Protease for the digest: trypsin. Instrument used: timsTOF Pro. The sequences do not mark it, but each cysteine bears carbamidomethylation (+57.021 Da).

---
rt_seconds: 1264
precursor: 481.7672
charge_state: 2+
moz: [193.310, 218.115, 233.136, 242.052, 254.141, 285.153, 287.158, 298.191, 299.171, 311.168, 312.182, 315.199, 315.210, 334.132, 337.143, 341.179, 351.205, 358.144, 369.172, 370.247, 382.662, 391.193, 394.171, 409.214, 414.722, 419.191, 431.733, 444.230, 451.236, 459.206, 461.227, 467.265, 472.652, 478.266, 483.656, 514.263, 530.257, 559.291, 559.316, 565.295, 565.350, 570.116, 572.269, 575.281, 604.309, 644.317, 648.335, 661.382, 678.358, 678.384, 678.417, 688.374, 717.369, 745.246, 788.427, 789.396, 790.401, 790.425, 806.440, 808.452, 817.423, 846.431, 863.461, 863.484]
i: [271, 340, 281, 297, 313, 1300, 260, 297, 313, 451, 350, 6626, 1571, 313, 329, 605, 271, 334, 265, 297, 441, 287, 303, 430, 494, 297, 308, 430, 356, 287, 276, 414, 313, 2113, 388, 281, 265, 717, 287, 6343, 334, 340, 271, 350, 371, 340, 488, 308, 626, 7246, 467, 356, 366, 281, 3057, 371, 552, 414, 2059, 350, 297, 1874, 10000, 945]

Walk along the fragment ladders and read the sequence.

Since the precursor at m/z 481.7672 has charge 2+, its neutral mass is 961.520 Da.

With water plus a proton (19.018) as the starting point, the y ladder from the C-terminus reads:
y? 315.199: +296.181 = residues left unassigned
y? 478.266: +163.067 = Y
y? 565.295: +87.029 = S
y? 678.384: +113.089 = L/I
y? 806.440: +128.056 = Q
y? 863.461: +57.021 = G
Remainder from the last y ion to MH+: 99.07 = V

Reading from the N-terminal end, the b series starts at a proton (1.007):
b? 285.153: +284.146 = perhaps F + H, or Q + R (order unknown)
b? 648.335: +363.182 = residues left unassigned
Whole peptide (MH+, less water) minus the last b ion: 296.18 = residues left unassigned

What the steps support is VGQLSY{296.181}; they leave the rest open. I and L are not distinguished.

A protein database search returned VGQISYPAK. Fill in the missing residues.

PAK accounts for the 296.181 gap (calc. 296.185).
Peptide mass: 961.523 Da (calculated).

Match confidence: very high, 99%
Peak identities:
mz,ion
863.461,y8
678.384,y6
315.199,y3
565.295,y5
788.427,y7-18
478.266,y4
806.440,y7
846.431,y8-17
285.153,b3
648.335,b6
467.265,b5-18
299.171,int. GQI
419.191,int. SYPA